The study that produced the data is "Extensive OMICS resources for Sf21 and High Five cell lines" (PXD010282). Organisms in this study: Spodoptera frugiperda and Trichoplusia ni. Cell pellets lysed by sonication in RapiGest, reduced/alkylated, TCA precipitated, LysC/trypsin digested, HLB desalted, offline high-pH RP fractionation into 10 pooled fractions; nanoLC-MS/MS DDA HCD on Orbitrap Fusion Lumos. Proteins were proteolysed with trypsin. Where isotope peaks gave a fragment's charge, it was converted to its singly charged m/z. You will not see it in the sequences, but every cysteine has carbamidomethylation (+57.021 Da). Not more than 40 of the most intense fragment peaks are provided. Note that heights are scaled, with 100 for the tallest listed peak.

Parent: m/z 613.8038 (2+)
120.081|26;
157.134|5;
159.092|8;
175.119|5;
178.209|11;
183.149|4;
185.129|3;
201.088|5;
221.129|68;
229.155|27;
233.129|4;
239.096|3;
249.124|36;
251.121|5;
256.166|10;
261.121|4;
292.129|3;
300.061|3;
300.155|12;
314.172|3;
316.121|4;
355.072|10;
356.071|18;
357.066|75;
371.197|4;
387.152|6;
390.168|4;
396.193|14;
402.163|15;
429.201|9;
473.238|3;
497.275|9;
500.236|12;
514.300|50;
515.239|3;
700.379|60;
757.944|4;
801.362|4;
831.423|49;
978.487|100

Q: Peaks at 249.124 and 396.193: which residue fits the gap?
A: A gap of 147.069 fits phenylalanine (F), residue mass 147.068.

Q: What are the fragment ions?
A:
* 978.487 = y7
* 221.129 = a2
* 700.379 = y5
* 514.300 = y4
* 831.423 = y6
* 249.124 = b2
* 120.081 = Imm-F
* 396.193 = b3
* 497.275 = y4-NH3
* 159.092 = Imm-W
* 175.119 = y1

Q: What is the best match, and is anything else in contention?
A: TFFMWPIER
Est. probability: 99%
Close rivals: none found

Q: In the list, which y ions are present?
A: y1, y4, y5, y6 and y7.